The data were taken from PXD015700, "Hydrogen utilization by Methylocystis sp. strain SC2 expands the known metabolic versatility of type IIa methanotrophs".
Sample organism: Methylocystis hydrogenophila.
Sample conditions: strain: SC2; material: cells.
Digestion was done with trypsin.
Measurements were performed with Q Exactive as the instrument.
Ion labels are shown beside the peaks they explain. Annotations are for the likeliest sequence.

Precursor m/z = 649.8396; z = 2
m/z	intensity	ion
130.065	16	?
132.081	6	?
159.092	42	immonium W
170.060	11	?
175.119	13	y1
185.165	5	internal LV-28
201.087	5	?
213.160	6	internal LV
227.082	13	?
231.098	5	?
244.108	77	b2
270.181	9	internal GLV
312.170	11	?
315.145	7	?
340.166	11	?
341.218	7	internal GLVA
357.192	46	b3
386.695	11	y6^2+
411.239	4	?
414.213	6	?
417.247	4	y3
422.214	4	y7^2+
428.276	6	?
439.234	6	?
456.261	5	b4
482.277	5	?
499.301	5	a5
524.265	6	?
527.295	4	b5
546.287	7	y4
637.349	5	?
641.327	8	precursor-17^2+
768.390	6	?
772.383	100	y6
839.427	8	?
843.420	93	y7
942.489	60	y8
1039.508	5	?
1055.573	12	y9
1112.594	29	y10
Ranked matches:
1. WGLVAPEEIER	0.99
Mods: none
Formula: C59H91N15O18
Monoisotopic mass: 1297.6667 Da
Precursor error: -1.5 ppm
Intensity explained: 79%
Precursor neutral mass: 1297.665 Da
Residues the ladder does not order: P6-E7, I9-E10
Another precursor seems to contribute: EEAEAMIMFAR (2+, m/z 649.30): 524.265 = y4, 637.349 = y5, 768.390 = y6, 839.427 = y7, 1039.508 = y9